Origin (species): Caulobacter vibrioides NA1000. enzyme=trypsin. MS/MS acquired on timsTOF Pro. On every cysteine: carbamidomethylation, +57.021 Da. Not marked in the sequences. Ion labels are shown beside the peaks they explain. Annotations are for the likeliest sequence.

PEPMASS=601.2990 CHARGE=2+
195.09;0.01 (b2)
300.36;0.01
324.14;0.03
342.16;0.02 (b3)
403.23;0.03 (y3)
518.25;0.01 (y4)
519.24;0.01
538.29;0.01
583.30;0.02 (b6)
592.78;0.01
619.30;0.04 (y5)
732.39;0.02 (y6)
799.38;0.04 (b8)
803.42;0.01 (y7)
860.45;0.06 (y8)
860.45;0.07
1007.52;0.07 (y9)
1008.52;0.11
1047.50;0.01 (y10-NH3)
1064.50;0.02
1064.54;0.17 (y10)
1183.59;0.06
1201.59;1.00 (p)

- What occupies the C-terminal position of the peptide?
  Arginine (R).

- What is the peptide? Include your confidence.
  HGFGALTDVER
Assignment confidence: almost certain, 99%

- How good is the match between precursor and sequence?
  The mass error is -4.4 ppm, as the calculated m/z is 601.3016.

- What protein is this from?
  tRNA/rRNA methyltransferase (CCNA_01691, A0A0H3C8K3), residues 96 to 106.

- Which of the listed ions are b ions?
  b2, b3, b6 and b8.

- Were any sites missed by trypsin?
  There are none.